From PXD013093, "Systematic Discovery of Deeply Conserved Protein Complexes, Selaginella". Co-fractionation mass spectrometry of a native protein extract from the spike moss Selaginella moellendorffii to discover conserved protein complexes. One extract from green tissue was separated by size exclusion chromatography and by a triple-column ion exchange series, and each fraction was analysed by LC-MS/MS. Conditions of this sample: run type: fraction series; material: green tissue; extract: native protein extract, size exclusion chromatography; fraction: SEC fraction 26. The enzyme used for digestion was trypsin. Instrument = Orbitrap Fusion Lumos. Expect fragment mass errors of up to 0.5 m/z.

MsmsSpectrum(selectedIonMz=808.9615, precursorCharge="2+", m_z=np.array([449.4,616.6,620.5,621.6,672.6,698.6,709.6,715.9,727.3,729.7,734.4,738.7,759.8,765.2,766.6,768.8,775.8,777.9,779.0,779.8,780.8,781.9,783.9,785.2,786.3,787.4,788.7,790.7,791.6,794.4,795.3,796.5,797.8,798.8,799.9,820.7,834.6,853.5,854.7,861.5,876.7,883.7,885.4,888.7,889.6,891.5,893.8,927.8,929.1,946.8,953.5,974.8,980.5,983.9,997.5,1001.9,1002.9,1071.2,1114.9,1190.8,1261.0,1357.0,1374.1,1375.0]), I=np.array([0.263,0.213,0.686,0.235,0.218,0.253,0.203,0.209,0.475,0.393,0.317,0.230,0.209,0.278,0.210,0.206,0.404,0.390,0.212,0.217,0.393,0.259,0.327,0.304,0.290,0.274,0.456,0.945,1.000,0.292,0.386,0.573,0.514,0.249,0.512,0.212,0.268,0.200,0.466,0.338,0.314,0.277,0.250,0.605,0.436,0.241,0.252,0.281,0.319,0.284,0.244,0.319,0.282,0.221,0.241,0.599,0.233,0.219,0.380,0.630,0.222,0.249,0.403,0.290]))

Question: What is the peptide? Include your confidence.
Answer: FLLELISESLDLPK
Probability: 85%
Competing matches: FILELISESLDLPK, 15%
The sequence fits with Ile and with Leu.

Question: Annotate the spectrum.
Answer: 672.6 [y_6+], 888.7 [y_8+ +SE], 1001.9 [y_9+ +I], 1114.9 [y_10+ +L], 1357.0 [y_12+ +LE], 616.6 [b_5+], 729.7 [b_6+ +I], 1261.0 [b_11+], 1374.1 [b_12+ +L], 927.8 [b_8-H2O+], 799.9 [prec-H2O++], 889.6 [y_8+ M+1], 1002.9 [y_9+ M+1], 1375.0 [b_12+ M+1]

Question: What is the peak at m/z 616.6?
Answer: m/z 616.6 represents b_5+, namely the first 5 residues (FLLEL), charge 1+.

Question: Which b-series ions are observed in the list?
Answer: b5, b6, b11 and b12.